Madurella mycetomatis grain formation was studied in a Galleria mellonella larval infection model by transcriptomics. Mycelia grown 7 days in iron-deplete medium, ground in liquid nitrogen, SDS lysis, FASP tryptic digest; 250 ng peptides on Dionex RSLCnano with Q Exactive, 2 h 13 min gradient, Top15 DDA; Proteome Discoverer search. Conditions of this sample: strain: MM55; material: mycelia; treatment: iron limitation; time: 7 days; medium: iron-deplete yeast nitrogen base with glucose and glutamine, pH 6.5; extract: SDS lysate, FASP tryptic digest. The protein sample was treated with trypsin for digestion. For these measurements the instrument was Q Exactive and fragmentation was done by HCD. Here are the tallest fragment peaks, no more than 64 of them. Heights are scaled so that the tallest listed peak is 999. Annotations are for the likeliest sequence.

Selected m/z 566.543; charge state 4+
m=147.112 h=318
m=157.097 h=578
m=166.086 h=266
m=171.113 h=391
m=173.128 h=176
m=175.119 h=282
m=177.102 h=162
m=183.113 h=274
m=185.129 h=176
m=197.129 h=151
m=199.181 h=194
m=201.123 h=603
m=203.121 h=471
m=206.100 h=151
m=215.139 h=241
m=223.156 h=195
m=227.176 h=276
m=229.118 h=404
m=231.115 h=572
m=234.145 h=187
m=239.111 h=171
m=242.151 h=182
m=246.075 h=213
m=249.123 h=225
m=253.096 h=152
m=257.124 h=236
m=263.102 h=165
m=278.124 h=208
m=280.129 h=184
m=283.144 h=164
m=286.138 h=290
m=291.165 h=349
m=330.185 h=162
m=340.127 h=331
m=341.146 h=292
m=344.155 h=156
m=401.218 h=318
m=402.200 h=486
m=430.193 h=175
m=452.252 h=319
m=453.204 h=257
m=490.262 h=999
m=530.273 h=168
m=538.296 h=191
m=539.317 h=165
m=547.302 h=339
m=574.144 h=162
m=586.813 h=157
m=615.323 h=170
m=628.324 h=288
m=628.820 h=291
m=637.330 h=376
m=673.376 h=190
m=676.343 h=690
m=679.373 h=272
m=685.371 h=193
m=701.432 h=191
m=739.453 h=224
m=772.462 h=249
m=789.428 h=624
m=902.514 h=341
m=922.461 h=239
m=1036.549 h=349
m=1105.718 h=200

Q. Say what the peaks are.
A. 147.112 is y1+, 234.145 is y2+, 291.165 is y3+, 490.262 is y5+, 201.123 is b2+, 453.204 is b4+, 679.373 is b6+, 922.461 is b8+, 637.330 is b11++, 401.218 is y4-H2O+, 402.200 is y4-NH3+, 183.113 is b2-H2O+, 628.324 is b11-H2O++, 628.820 is b11-NH3++, 173.128 is a2+, 257.124 is int(AQG), 340.127 is int(SDH), 344.155 is int(AQGS)

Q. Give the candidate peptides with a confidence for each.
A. LSDHLLENLHTLC[Carbamidomethyl]NIAQGSK
Confidence: 0.99
Alternatives: none close

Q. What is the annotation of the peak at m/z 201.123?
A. What appears at m/z 201.123 is b2+, namely the first 2 residues (LS), charge 1+.

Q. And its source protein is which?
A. Mitochondrial aspartate-glutamate transporter AGC1 (MMYC01_206877, A0A175VYB1), residues 209 to 228.